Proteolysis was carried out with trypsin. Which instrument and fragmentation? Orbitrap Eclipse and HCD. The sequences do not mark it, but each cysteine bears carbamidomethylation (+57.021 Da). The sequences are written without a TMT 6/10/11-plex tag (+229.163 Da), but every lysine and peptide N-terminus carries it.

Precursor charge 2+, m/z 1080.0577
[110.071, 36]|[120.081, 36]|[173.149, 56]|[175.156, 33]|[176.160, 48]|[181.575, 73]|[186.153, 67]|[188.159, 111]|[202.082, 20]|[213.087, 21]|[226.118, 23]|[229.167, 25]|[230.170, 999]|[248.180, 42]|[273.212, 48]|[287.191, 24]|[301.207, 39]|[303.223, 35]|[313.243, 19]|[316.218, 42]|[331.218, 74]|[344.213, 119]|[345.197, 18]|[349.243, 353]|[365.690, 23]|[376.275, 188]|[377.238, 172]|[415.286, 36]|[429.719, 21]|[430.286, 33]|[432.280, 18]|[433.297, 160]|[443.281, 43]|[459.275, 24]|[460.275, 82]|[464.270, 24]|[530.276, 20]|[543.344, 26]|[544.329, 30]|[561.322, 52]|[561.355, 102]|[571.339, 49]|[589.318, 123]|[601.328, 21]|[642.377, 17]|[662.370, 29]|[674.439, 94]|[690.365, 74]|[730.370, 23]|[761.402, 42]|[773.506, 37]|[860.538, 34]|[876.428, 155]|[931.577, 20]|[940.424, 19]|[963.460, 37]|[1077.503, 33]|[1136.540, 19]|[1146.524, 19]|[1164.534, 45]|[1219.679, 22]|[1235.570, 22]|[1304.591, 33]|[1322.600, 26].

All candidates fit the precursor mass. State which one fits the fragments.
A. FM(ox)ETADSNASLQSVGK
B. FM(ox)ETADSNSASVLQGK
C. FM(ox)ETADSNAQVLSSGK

B, FM(ox)ETADSNSASVLQGK. Matching the b and y ions to the spectrum gives 6 for A, 10 for B and 5 for C.

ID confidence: confident
Interpreted peaks: 376.275: y1; 433.297: y2; 561.355: y3; 674.439: y4; 773.506: y5; 860.538: y6; 931.577: y7; 1219.679: y10; 377.238: b1; 940.424: b6; 415.286: y2-H2O; 543.344: y3-H2O; 544.329: y3-NH3; 460.275: b2-CH4SO; 589.318: b3-CH4SO; 690.365: b4-CH4SO; 761.402: b5-CH4SO; 876.428: b6-CH4SO; 963.460: b7-CH4SO; 1077.503: b8-CH4SO; 1164.534: b9-CH4SO; 1235.570: b10-CH4SO; 1322.600: b11-CH4SO; 349.243: a1; 120.081: immonium F; 230.170: intact tag